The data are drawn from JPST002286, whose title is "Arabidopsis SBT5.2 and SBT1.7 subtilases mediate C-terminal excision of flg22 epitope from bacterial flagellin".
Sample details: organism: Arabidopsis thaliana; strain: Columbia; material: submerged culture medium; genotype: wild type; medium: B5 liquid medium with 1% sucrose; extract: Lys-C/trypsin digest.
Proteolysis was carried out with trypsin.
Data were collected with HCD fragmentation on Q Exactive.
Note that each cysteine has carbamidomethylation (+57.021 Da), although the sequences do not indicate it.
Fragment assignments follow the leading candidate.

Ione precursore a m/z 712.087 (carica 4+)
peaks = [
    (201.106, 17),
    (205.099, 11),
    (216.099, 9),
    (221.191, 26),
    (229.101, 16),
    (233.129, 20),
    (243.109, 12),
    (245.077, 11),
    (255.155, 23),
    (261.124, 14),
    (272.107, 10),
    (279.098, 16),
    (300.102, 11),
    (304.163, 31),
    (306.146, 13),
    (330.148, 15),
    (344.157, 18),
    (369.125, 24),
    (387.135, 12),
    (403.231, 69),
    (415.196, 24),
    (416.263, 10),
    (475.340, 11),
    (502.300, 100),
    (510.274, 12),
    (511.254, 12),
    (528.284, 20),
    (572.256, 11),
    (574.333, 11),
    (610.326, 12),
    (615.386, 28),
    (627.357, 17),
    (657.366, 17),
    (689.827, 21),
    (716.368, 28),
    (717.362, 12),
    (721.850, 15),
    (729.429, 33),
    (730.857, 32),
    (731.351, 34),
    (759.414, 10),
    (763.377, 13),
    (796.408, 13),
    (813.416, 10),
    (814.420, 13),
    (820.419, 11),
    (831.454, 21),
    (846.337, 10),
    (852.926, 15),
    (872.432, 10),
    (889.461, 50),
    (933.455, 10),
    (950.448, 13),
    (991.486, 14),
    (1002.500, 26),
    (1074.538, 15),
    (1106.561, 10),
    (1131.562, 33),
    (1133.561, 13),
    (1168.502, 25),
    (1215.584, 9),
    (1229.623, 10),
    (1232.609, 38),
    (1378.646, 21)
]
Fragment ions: y2 +ER (304.16), y3 +V (403.23), y4 +V (502.30), y5 +L (615.39), y6 +N (729.43), y7 +C (889.46), y9 +GQ (1074.54), y10 +G (1131.56), y11 +T (1232.61), y13^2+ +PM (730.86), b2 +TN (216.10), b3 +Q (344.16), b4 +A (415.20), b5 +L (528.28), y7-17 (872.43), y11-17 (1215.58), y13-18^2+ (721.85), b5-18 (510.27), b5-17 (511.25), b6-17 (610.33), b8-17 (814.42), int. PM-28 (201.11), int. FG (205.10), int. PM (229.10), int. NQ (243.11), int. DE (245.08), int. YD (279.10), int. PMT (330.15), int. PMTGGQ (572.26)
Call: TNQALVFGFYDEPMTGGQCNLVVER
Estimated probability: 99%
Modifications: only the fixed ones | Theoretical neutral mass: 2844.3211 Da | Intensity explained: 55% | Backbone bonds with an ion: 14 of 24 | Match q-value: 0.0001 | Measured neutral mass: 2844.319 Da